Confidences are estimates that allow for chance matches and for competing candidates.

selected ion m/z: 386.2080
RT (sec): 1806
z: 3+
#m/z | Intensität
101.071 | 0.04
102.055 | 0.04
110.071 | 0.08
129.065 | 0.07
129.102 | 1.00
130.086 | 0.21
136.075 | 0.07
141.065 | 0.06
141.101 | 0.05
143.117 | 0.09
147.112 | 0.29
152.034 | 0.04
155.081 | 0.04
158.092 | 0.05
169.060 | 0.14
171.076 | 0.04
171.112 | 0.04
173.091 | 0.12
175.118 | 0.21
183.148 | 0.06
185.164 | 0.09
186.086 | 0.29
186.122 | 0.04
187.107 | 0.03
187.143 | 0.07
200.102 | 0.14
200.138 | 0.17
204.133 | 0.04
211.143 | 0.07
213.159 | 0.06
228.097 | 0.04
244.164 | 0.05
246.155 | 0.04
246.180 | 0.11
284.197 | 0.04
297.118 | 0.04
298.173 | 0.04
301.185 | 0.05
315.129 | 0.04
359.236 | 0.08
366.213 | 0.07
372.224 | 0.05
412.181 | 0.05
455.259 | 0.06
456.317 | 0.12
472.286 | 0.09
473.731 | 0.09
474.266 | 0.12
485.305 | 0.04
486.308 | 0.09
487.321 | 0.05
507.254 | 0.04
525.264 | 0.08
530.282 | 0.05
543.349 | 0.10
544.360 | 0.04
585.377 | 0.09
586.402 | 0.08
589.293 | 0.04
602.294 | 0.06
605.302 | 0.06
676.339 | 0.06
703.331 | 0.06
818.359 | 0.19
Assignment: QAIAPATGHYK
Match probability: 0.90
Alternative assignments: n/a
Precursor error: -1.3 ppm
Explained intensity: 33%
Bond coverage: 4 of 10
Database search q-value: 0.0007
Organism: Vibrio cholerae
Neutral mass: 1155.602 Da
Annotation: {"101.071": "a1", "110.071": "H immonium", "129.102": "y1-H2O", "130.086": "y1-NH3", "136.075": "Y immonium", "147.112": "y1", "200.102": "b2", "366.213": "b4-H2O", "605.302": "y5", "676.339": "y6"}

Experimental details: The biological material was derived from Vibrio cholerae O1 biovar El Tor str. N16961. Proteolytic enzyme: trypsin. Instrument: Q Exactive Plus (fragmentation by HCD).